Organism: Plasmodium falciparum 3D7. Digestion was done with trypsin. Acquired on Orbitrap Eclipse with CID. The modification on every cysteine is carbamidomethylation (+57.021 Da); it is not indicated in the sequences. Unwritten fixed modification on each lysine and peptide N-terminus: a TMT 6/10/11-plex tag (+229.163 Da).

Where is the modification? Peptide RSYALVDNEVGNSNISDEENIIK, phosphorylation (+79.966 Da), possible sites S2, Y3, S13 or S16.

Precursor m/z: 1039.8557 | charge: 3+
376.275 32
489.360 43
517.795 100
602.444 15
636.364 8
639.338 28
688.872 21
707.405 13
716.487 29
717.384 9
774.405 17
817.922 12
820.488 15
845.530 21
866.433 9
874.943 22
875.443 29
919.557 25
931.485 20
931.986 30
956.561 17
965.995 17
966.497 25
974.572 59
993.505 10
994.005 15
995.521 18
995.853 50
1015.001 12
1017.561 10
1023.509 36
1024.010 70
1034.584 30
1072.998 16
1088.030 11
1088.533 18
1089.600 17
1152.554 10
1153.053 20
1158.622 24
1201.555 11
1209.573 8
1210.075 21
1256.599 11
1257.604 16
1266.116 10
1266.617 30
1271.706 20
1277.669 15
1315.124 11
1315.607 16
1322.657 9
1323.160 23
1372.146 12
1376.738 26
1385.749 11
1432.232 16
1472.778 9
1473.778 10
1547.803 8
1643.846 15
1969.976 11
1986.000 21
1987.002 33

Checked against b13^2 at 817.922, b14^2 at 874.943 and b15^2 at 931.485: S16 fits, no fit for S13. What is seen for b7^2 at 517.795, b9^2 at 639.338 and b7 at 1034.584 fits S16 and does not fit Y3. What is seen for b7^2 at 517.795, b9^2 at 639.338 and b7 at 1034.584 fits S16 and does not fit S2. Modification site S16, peptide RSYALVDNEVGNSNIS[+79.9663]DEENIIK.

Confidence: secure, 99%
Fragment assignments: [(376.275, "y1"), (489.360, "y2"), (517.795, "b7^2"), (602.444, "y3"), (636.364, "b3"), (639.338, "b9^2"), (688.872, "b10^2"), (707.405, "b4"), (716.487, "y4"), (717.384, "b11^2"), (774.405, "b12^2"), (817.922, "b13^2"), (820.488, "b5"), (845.530, "y5"), (866.433, "b14-NH3^2"), (874.943, "b14^2"), (875.443, "b14^2 M+1"), (919.557, "b6"), (931.485, "b15^2"), (931.986, "b15^2 M+1"), (956.561, "y6-H2O"), (965.995, "b16-H3PO4^2"), (966.497, "b16-H3PO4^2 M+1"), (974.572, "y6"), (993.505, "y16-H3PO4^2"), (994.005, "y16-H3PO4^2 M+1"), (1017.561, "b7-NH3"), (1023.509, "b17-H3PO4^2"), (1024.010, "b17-H3PO4^2 M+1"), (1034.584, "b7"), (1088.030, "b18-H3PO4^2"), (1088.533, "b18-H3PO4^2 M+1"), (1089.600, "y7"), (1152.554, "b19-H3PO4^2"), (1153.053, "b19-H3PO4^2 M+1"), (1158.622, "y8-H3PO4"), (1209.573, "b20-H3PO4^2"), (1210.075, "b20-H3PO4^2 M+1"), (1256.599, "y8"), (1257.604, "y8 M+1"), (1266.116, "b21-H3PO4^2"), (1266.617, "b21-H3PO4^2 M+1"), (1271.706, "y9-H3PO4"), (1277.669, "b9"), (1322.657, "b22-H3PO4^2"), (1323.160, "b22-H3PO4^2 M+1"), (1376.738, "b10"), (1385.749, "y10-H3PO4"), (1472.778, "y11-H3PO4"), (1473.778, "y11-H3PO4 M+1"), (1547.803, "b12"), (1643.846, "y13-H3PO4"), (1986.000, "y16-H3PO4"), (1987.002, "y16-H3PO4 M+1")]